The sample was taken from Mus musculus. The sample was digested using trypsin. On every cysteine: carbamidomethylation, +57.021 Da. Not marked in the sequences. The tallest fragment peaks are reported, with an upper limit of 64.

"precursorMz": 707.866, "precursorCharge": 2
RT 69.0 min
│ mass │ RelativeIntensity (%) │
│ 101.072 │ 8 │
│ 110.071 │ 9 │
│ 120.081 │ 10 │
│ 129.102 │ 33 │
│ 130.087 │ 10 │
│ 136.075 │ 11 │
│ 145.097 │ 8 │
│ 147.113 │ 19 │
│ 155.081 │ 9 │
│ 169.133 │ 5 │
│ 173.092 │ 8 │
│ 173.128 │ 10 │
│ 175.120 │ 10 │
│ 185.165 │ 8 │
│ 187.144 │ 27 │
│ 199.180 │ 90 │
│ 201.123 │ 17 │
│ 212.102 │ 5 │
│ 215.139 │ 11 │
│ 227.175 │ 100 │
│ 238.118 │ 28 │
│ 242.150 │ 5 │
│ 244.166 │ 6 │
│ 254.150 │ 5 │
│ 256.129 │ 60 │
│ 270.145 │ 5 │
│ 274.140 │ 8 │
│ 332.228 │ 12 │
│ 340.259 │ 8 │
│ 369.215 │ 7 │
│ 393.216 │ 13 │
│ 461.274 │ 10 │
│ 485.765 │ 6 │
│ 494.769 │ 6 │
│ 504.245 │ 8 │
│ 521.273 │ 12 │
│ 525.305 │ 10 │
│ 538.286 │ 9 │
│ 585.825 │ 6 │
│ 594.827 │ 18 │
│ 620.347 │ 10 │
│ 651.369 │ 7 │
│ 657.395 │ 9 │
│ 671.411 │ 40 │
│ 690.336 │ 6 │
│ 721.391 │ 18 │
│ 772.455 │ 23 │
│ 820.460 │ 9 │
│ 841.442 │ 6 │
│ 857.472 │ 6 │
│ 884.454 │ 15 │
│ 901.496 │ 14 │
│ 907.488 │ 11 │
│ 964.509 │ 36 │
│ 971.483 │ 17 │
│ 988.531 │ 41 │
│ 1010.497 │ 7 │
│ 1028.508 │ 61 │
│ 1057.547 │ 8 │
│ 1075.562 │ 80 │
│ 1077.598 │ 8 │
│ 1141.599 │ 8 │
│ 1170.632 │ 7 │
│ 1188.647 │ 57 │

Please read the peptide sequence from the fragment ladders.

Precursor m/z 707.866, charge 2+, neutral mass 1413.717 Da.

The y series is read from the C-terminus and starts from water plus a proton (19.018):
y1 147.113: +128.095 = K
y3 393.216: +246.103 = possibly M(+15.99) + V
y4 521.273: +128.057 = Q
y5 620.347: +99.074 = V
y6 721.391: +101.044 = T
y7 884.454: +163.063 = Y
y8 971.483: +87.029 = S
y9 1028.508: +57.025 = G
y10 1141.599: +113.091 = L/I
How far from the last y ion to MH+? 273.13 = possibly C(+57.02) + L/I, or S + W

With a proton (1.007) as the starting point, the b ladder from the N-terminus reads:
b2 173.092: +172.085 = possibly A + T
b3 274.140: +101.048 = T

Putting the steps together: <gap 172.085>TLGSYTVQ<gap 246.103>K. This is not a full sequence. L = Leu or Ile.

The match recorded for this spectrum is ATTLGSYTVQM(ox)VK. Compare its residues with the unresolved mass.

Gap 172.085 -> AT (172.085)
Gap 246.103 -> M(ox)V (246.104)
The whole peptide comes to 1413.717 Da, against 1413.717 measured.

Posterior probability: 99%
Ions assigned:
mz,ion
1028.508,y9
256.129,b3-H2O
964.509,y9-CH4SO
129.102,y1-H2O
147.113,y1
721.391,y6
971.483,y8
884.454,y7
393.216,y3
521.273,y4
136.075,Imm-Y
907.488,y8-CH4SO
620.347,y5
130.087,y1-NH3
155.081,b2-H2O
657.395,y6-CH4SO
820.460,y7-CH4SO
274.140,b3
1141.599,y10
173.092,b2
145.097,a2
1077.598,y10-CH4SO
101.072,Imm-Q
504.245,y4-NH3
1010.497,y9-H2O
369.215,b4-H2O
Likely also present: LLLSSETPIEGKK (2+), giving b2 227.175, y3 332.228, b3 340.259, y4 461.274, y6 671.411, y7 772.455, y8 901.496, y9 988.531, y10 1075.562, y11 1188.647